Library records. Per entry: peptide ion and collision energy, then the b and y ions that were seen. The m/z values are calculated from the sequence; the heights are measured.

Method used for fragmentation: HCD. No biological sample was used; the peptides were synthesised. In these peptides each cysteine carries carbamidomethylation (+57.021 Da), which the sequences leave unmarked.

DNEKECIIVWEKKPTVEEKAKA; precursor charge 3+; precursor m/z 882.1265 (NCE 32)
972.536|100 "y9"
218.150|43 "y2"
230.077|39 "b2"
1002.456|31 "b8"
616.257|29 "b5"
889.372|25 "b7"
289.187|21 "y3"
417.282|18 "y4"
359.120|18 "b3"
1079.583|18 "y18++"
1101.525|17 "b9"
1100.631|15 "y10"
614.867|14 "y11++"
1015.061|14 "y17++"
1178.596|14 "b19++"
546.325|14 "y5"
501.732|10 "b8++"

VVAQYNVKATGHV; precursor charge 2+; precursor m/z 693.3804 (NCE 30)
594.312|100 "y11++"
199.144|66 "b2"
988.521|51 "y9"
1187.617|47 "y11"
643.846|42 "y12++"
825.458|34 "y8"
612.346|27 "y6"
270.181|20 "b3"
558.793|19 "y10++"
634.841|17 "b12++"
484.251|16 "y5"
1116.580|14 "y10"
711.415|13 "y7"
398.240|13 "b4"
255.145|13 "y2"
413.214|12 "y4"
312.167|11 "y3"
494.764|10 "y9++"
675.346|9 "b6"
561.303|7 "b5"
1131.616|5 "b11"
774.414|4 "b7"
973.547|3 "b9"
1074.594|3 "b10"

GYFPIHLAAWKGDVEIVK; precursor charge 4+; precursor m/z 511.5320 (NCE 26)
608.340|100 "y11++"
608.345|100 "y16+++"
559.323|65 "y15+++"
733.412|21 "y13++"
759.425|14 "y7"
221.092|14 "b2"
489.277|9 "y13+++"
789.954|9 "y14++"
147.113|9 "y1"
887.520|7 "y8"
664.882|6 "y12++"
838.480|5 "y15++"
444.263|4 "y8++"
526.972|4 "y14+++"
715.356|3 "b6"
368.160|3 "b3"
702.403|3 "y6"
587.376|2 "y5"
246.181|2 "y2"
519.273|2 "b14+++"
572.822|2 "y10++"
671.359|1 "b12++"
537.303|1 "y9++"
488.308|1 "y4"
359.265|1 "y3"

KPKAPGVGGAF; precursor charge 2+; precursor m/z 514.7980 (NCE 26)
432.259|100 "b10++"
166.086|30 "y1"
863.510|26 "b10"
900.494|24 "y10"
604.309|18 "y7"
678.430|17 "b7"
792.473|14 "b9"
396.740|14 "b9++"
237.123|13 "y2"
226.155|11 "b2"
803.441|10 "y9"
425.287|10 "b4"
450.751|9 "y10++"
735.451|8 "b8"
351.166|7 "y4"
675.346|7 "y8"
354.250|4 "b3"
368.229|3 "b8++"
294.145|2 "y3"
579.361|2 "b6"
450.235|2 "y5"
339.719|1 "b7++"

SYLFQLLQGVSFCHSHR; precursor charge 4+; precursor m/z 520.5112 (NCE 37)
930.400|100 "y7"
251.103|80 "b2"
696.299|73 "y5"
536.269|70 "y4"
465.704|68 "y7++"
364.187|67 "b3"
175.119|57 "y1"
543.749|57 "y9++"
399.210|51 "y3"
843.368|43 "y6"
1086.490|37 "y9"
312.178|32 "y2"
348.653|25 "y5++"
422.188|16 "y6++"
639.314|15 "b5"
515.238|15 "y8++"
511.255|13 "b4"
752.398|10 "b6"

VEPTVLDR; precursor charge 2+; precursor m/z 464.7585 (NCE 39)
603.346|100 "y5"
700.399|90 "y6"
175.119|81 "y1"
502.298|58 "y4"
403.230|36 "y3"
229.118|22 "b2"
350.703|12 "y6++"
290.146|11 "y2"
526.287|4 "b5"
829.441|2 "y7"

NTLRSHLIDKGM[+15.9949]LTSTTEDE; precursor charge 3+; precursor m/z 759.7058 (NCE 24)
1008.015|100 "b18++"
263.087|71 "y2"
1065.528|48 "b19++"
943.494|44 "b17++"
892.970|39 "b16++"
148.060|34 "y1"
798.930|31 "b14++"
748.406|25 "b13++"
842.446|24 "b15++"
411.733|15 "b7++"
392.130|13 "y3"
691.864|13 "b12++"
468.275|12 "b8++"
935.542|12 "b8"
493.178|11 "y4"
709.374|11 "b6"
681.257|8 "y6"
1050.569|8 "b9"
525.788|7 "b9++"
355.191|7 "b6++"
822.458|6 "b7"
782.305|6 "y7"
594.225|6 "y5"
589.836|5 "b10++"
895.389|3 "y8"
1031.510|3 "y18++"
485.283|3 "b4"
618.346|3 "b11++"

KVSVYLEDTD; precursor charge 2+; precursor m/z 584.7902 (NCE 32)
235.092|100 "y2"
934.488|72 "b8"
690.419|53 "b6"
134.045|52 "y1"
577.334|45 "b5"
819.461|35 "b7"
414.271|34 "b4"
350.119|11 "y3"
228.171|11 "b2"
315.203|10 "b3"
479.162|8 "y4"
518.271|6 "b9++"
1035.536|5 "b9"
755.309|4 "y6"

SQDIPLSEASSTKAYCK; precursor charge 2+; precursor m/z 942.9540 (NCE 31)
331.125|100 "b3"
1441.699|69 "y13"
216.098|31 "b2"
721.353|28 "y13++"
1231.562|17 "y11"
1015.488|12 "y9"
944.451|10 "y8"
307.143|9 "y2"
541.244|8 "y4"
1344.646|7 "y12"
1344.664|7 "b13"
857.419|7 "y7"
444.209|6 "b4"
616.285|6 "y11++"
1144.530|6 "y10"
669.339|6 "y5"
147.113|5 "y1"
470.207|5 "y3"
770.387|3 "y6"
777.895|3 "y14++"
1669.810|2 "y15"
672.827|2 "y12++"
672.836|2 "b13++"
835.409|2 "y15++"
1554.783|2 "y14"

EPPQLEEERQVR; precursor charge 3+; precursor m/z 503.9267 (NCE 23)
642.339|100 "y10++"
529.783|36 "y8++"
473.241|29 "y7++"
593.812|15 "y9++"
408.720|9 "y6++"
344.198|4 "y5++"
227.103|1 "b2"
279.677|1 "y4++"
175.119|1 "y1"
690.865|1 "y11++"
402.246|1 "y3"

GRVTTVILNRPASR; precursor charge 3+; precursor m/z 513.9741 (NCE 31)
614.362|100 "b6"
663.896|68 "y12++"
513.314|51 "y9++"
175.119|47 "y1"
430.241|38 "y4"
727.446|30 "b7"
555.841|30 "b10++"
563.838|22 "y10++"
515.294|11 "b5"
214.130|10 "b2"
463.780|9 "y8++"
364.227|8 "b7++"
840.530|6 "b8"
639.886|6 "b12++"
215.624|5 "y4++"